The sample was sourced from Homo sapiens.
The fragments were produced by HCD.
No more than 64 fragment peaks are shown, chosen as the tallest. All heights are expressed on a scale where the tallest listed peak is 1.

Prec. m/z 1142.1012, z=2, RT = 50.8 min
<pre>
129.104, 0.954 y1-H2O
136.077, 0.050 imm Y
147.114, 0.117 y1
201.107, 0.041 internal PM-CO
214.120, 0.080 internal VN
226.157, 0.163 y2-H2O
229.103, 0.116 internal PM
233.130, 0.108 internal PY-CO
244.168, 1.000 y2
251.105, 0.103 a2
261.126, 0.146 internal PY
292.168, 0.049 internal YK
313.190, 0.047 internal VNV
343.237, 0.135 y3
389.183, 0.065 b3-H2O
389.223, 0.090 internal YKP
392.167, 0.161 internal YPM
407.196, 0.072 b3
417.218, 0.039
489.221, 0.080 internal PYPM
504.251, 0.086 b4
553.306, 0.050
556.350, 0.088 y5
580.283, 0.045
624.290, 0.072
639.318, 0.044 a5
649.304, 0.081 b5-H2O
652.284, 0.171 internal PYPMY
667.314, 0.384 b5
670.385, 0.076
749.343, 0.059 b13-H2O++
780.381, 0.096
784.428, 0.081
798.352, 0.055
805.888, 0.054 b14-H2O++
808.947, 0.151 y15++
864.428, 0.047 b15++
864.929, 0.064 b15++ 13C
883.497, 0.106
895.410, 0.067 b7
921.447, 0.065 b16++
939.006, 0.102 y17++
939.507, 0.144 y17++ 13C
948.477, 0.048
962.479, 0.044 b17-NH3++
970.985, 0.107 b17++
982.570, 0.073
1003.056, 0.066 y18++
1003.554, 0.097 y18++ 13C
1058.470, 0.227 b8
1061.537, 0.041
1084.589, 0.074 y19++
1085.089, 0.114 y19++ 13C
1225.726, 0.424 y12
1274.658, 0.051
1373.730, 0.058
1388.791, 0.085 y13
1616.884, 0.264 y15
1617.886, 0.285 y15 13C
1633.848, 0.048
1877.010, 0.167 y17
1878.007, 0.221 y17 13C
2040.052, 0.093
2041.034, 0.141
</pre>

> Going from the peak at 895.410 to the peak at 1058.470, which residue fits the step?
For a gap of 163.060, the match is tyrosine (Y), with residue mass 163.063.

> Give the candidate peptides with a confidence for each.
DYKPYPMYPATTSLVNVVPK
Confidence: 99%

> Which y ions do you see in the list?
y1, y2, y3, y5, y12, y13, y15, y17, y18 and y19.

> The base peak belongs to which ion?
At m/z 244.168: y2, corresponding to the last 2 residues (PK), charge 1+.

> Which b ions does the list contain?
b3, b4, b5, b7, b8, b15, b16 and b17.

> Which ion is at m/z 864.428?
The peak at m/z 864.428 is b15++: the first 15 residues (DYKPYPMYPATTSLV), charge 2+.